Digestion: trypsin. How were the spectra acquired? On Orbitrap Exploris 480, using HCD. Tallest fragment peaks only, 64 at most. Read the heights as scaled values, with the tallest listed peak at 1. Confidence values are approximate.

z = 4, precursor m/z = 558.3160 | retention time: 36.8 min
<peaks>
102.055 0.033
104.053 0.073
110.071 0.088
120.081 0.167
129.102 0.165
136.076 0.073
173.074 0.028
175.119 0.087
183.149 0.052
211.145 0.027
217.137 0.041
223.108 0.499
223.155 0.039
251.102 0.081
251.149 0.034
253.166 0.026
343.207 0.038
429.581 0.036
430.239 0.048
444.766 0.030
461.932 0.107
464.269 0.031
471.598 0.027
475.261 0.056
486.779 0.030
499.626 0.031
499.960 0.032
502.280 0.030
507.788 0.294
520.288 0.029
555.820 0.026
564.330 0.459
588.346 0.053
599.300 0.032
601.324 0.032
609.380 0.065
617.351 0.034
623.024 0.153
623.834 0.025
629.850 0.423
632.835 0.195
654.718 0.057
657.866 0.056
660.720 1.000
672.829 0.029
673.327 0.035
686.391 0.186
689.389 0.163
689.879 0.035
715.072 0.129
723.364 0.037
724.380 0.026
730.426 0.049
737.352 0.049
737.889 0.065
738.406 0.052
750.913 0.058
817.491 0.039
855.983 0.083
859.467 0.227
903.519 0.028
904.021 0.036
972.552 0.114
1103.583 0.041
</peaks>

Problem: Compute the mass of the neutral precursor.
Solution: The expression (m/z − 1.00728) × 4 evaluates to 2229.235 Da.

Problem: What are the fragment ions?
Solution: y1 +R at 175.119, y5^2+ at 343.207, y7^2+ +LE at 464.269, y8^2+ +S at 507.788, y9^2+ +L at 564.330, y10^2+ +M at 629.850, y11^2+ +L at 686.391, y12^2+ +E at 750.913, y14^2+ +PL at 855.983, y15^3+ +R at 623.024, y16^3+ +I at 660.720, y17^3+ +Y at 715.072, b2 +SY at 251.102, b4 +IR at 520.288, b6 +PL at 730.426, b7 +E at 859.467, b7^2+ at 430.239, b8 +L at 972.552, b8^2+ at 486.779, b9 +M at 1103.583, y9-17^2+ at 555.820, b4-18 at 502.280, a2 at 223.108, int PL-28 at 183.149, int PL at 211.145, E immonium at 102.055, M immonium at 104.053, Y immonium at 136.076

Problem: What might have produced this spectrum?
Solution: SYIRPLELMLSLERKPER 99%